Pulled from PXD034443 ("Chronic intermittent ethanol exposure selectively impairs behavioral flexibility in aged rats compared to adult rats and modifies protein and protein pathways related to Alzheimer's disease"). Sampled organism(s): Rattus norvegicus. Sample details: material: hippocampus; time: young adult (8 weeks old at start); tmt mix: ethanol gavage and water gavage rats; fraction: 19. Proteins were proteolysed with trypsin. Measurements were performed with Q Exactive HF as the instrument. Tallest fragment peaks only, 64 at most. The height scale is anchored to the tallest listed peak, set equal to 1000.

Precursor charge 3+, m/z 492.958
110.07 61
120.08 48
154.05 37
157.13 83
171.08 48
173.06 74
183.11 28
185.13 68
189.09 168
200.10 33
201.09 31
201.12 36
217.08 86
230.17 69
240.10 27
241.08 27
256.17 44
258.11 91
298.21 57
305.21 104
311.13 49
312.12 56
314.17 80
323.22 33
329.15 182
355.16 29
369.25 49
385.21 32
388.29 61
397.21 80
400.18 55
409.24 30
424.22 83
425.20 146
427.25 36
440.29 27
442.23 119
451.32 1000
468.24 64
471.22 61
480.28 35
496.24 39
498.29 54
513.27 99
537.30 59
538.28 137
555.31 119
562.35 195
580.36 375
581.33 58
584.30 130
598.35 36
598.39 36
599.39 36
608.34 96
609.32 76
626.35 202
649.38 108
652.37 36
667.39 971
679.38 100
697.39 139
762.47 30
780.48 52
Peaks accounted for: 451.32 -> y1 +K(tmtpro), 580.36 -> y2 +E, 667.39 -> y3 +S, 780.48 -> y4 +I, 258.11 -> b2 +QE, 329.15 -> b3 +A, 442.23 -> b4 +L, 555.31 -> b5 +L, 626.35 -> b6 +A, 697.39 -> b7 +A, 562.35 -> y2-H2O, 649.38 -> y3-H2O, 762.47 -> y4-H2O, 240.10 -> b2-H2O, 241.08 -> b2-NH3, 311.13 -> b3-H2O, 312.12 -> b3-NH3, 424.22 -> b4-H2O, 425.20 -> b4-NH3, 537.30 -> b5-H2O, 538.28 -> b5-NH3, 608.34 -> b6-H2O, 609.32 -> b6-NH3, 679.38 -> b7-H2O, 598.35 -> a6, 157.13 -> AL-CO internal, 183.11 -> IS-H2O internal, 185.13 -> AL internal, 189.09 -> SE-CO internal, 201.09 -> EA internal, 201.12 -> IS internal, 217.08 -> SE internal, 256.17 -> LAA internal, 298.21 -> ALL internal, 314.17 -> EAL internal, 369.25 -> ALLA internal, 427.25 -> EALL internal, 305.21 -> intact tag
First choice: QEALLAAISEK(tmtpro)
Estimated probability: 0.99
Could also be: n/a
Elemental formula: C59[13C]7H114N14[15N]2O21
Theoretical neutral mass: 1475.8520 Da
Explained intensity: 80%
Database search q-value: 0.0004
Neutral mass: 1475.852 Da
Order taken from the database: Q1-E2